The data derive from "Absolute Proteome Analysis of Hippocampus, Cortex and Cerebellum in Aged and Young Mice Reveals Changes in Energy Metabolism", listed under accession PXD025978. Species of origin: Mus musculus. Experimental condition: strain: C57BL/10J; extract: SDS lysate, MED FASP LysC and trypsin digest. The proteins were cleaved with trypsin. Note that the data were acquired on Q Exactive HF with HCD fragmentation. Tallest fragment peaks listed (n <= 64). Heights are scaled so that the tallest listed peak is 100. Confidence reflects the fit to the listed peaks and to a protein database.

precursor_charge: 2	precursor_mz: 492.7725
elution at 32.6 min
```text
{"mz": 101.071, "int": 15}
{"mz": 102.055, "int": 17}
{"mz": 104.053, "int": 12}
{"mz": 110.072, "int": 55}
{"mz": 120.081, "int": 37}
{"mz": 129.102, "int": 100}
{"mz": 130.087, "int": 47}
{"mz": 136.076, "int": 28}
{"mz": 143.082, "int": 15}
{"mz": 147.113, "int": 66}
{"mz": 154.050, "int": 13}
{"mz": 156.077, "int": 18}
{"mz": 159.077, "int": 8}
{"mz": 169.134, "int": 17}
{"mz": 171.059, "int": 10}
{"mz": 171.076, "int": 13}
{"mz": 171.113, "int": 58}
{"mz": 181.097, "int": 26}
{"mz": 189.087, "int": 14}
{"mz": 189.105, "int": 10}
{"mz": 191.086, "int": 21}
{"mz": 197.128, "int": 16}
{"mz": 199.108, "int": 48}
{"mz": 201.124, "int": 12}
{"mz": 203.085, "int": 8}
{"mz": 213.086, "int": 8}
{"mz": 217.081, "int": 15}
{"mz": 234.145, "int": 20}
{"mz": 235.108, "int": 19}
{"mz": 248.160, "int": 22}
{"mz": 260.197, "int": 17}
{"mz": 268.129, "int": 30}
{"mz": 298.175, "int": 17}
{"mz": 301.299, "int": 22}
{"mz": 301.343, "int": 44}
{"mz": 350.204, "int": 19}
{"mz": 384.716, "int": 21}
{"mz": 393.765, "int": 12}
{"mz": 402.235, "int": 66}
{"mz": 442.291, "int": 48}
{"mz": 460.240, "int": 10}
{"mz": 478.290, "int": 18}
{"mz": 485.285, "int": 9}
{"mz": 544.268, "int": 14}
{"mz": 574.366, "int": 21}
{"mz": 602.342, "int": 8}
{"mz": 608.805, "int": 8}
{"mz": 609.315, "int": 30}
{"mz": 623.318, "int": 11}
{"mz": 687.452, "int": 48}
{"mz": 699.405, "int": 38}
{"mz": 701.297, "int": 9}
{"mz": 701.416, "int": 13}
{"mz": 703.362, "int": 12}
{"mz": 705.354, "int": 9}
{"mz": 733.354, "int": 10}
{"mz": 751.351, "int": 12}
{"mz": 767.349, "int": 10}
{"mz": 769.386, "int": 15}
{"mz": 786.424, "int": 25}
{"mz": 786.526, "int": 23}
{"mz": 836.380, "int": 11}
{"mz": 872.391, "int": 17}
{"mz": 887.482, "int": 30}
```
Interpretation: PTSPSLPASK
Estimated probability: 99%
PTMs: none; Chemical formula: C43H73N11O15; Calculated mass: 983.5288 Da; Error: +1.7 ppm; Share of listed intensity explained: 42%; Bonds covered: 7 of 9; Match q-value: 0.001; Stretches of unproven order: S5-L6, P7-A8
Assigned peaks: 147.11 (y1); 234.15 (y2); 402.24 (y4); 602.34 (y6); 699.41 (y7); 350.20 (y7(2+)); 786.42 (y8); 887.48 (y9); 199.11 (b2); 129.10 (y1-H2O); 130.09 (y1-NH3); 384.72 (y8-H2O(2+)); 181.10 (b2-H2O); 268.13 (b3-H2O); 171.11 (a2); 298.18 (internal PSL)